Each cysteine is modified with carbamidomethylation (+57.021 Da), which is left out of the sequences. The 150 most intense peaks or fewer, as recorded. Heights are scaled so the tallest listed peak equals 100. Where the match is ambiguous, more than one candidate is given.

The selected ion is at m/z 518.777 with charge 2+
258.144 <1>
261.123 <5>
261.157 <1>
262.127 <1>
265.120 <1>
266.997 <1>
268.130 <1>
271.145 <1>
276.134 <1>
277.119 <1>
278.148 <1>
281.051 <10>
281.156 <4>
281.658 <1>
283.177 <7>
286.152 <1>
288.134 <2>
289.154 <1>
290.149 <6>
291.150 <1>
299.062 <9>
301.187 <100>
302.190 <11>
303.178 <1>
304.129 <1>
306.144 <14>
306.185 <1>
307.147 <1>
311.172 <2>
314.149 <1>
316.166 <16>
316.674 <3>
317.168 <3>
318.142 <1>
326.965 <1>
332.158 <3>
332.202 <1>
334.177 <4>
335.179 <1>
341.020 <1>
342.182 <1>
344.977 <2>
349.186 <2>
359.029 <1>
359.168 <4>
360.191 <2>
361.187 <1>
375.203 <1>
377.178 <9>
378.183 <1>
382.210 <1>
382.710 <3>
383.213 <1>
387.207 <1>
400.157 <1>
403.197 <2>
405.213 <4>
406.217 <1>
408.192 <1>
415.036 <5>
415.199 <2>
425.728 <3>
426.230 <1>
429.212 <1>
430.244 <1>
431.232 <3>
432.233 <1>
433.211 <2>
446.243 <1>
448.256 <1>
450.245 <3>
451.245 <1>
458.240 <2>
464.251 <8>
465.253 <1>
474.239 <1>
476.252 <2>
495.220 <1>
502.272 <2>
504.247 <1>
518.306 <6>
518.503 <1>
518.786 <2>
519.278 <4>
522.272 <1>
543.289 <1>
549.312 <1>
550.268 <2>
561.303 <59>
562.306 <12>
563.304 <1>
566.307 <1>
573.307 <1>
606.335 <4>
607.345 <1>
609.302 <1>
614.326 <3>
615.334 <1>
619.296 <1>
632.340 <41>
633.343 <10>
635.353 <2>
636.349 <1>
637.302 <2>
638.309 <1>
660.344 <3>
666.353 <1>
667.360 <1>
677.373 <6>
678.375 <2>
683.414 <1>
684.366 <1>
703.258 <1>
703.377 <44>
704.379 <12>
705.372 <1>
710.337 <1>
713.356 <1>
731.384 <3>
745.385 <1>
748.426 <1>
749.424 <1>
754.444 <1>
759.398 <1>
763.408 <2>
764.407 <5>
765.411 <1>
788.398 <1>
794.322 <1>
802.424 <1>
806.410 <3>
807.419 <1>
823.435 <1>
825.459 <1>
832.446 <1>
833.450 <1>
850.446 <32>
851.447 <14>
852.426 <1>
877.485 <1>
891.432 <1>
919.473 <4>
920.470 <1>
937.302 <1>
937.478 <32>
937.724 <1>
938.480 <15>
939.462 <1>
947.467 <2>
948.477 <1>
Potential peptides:
1. VSFAAPYPGK	0.99
Modifications: none; Elemental formula: C50H73N11O13; Calculated mass: 1035.5389 Da; Share of listed intensity explained: 74%
Peak assignments: y3 301.187, y5 561.303, y7 703.377, y6 632.340, y8 850.446, y9 937.478, b3-18 316.166, y9 13C 938.480, y8 13C 851.447, internal SFA 306.144, y7 13C 704.379, y5 13C 562.306, y3 13C 302.190, y6 13C 633.343, y4 464.251, y3-18 283.177, internal FAA 290.149, internal PY 261.123, b4 405.213, b3 334.177, y9-18 919.473, y5^2+ 281.156, b3-18 13C 317.168, internal APY 332.158, y6^2+ 316.674, y8^2+ 425.728, b5 476.252, internal PYPG 415.199, b5-18 458.240, internal SFA-18 288.134, internal AAPY 403.197, y9-18 13C 920.470, y4 13C 465.253, b3 13C 335.179, internal SFA 13C 307.147, b4-18 387.207, y8^2+ 13C 426.230, a5 448.256, b6 573.307, y5^2+ 13C 281.658, a3 306.185, y4-18 446.243, internal PY 13C 262.127, internal APYP 429.212, internal YPG 318.142, internal FAA 13C 291.150, b4 13C 406.217

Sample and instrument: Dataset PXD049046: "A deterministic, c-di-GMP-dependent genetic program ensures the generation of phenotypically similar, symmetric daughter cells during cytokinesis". Sample: Myxococcus xanthus. The sample: material: cells; treatment: biotin 100 µM and cephalexin 35 µg/ml; time: 4 h; medium: 1% CTT liquid medium; extract: streptavidin enrichment of biotinylated proteins, on-bead tryptic digest. The peptides come from proteins digested with trypsin. Recorded with HCD fragmentation (instrument: Orbitrap Exploris 480).